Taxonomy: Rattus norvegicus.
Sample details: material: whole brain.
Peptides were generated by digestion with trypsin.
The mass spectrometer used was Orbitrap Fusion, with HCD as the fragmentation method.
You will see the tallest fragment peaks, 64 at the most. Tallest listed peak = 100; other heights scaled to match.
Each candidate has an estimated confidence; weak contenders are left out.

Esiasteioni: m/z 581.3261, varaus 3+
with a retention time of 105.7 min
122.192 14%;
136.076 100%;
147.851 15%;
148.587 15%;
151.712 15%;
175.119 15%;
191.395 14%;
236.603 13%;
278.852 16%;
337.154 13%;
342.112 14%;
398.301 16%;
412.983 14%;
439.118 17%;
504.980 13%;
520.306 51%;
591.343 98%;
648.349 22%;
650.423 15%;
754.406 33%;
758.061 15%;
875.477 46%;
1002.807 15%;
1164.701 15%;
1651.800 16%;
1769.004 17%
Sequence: (+304.21)-SGAAYIGGIC(+57.02)SLLR (90%)
Monoisotopic mass: 1740.9517 Da
Bonds covered: 6 of 13
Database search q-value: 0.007
Neutral mass: 1740.956 Da
Order taken from the database: S1-A3, G7-I9, C10-L13
Peak assignments:
122.192 14% ?;
136.076 100% imm(Y);
147.851 15% ?;
148.587 15% ?;
151.712 15% ?;
175.119 15% y1;
191.395 14% ?;
236.603 13% ?;
278.852 16% ?;
337.154 13% ?;
342.112 14% ?;
398.301 16% ?;
412.983 14% ?;
439.118 17% ?;
504.980 13% ?;
520.306 51% b3;
591.343 98% b4;
648.349 22% y5;
650.423 15% ?;
754.406 33% b5;
758.061 15% ?;
875.477 46% y8;
1002.807 15% ?;
1164.701 15% ?;
1651.800 16% ?;
1769.004 17% ?